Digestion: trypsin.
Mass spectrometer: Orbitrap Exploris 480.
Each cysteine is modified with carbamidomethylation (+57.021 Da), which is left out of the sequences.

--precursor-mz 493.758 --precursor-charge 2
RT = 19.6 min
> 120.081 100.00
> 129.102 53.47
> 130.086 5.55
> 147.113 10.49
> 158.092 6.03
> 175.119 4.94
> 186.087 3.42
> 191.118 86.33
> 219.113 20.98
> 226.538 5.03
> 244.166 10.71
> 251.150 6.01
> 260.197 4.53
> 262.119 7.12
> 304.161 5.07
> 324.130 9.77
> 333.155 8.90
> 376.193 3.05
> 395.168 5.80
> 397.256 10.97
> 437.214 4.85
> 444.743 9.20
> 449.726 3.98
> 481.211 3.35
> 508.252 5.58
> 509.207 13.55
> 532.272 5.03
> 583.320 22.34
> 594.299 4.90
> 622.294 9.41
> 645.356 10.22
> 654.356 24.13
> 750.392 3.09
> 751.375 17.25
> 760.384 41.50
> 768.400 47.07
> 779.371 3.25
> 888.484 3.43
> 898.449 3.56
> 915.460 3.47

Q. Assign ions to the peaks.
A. 147.113 = y1, 260.197 = y2, 397.256 = y3, 583.320 = y5, 654.356 = y6, 768.400 = y7, 915.460 = y8, 219.113 = b2, 333.155 = b3, 129.102 = y1-H2O, 130.086 = y1-NH3, 750.392 = y7-H2O, 751.375 = y7-NH3, 376.193 = y7-NH3++, 898.449 = y8-NH3, 449.726 = y8-NH3++, 191.118 = a2, 158.092 = internal NA-CO, 186.087 = internal NA, 251.150 = internal HI, 262.119 = internal FN, 324.130 = internal GEH, 395.168 = internal AGEH, 437.214 = internal GEHI, 120.081 = Imm-F

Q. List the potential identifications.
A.
1. AFNAGEHIK	99%
Likely also present: VKDLVEER [z=2] - 175.119 = y1, 304.161 = y2, 532.272 = y4, 645.356 = y5, 760.384 = y6, 888.484 = y7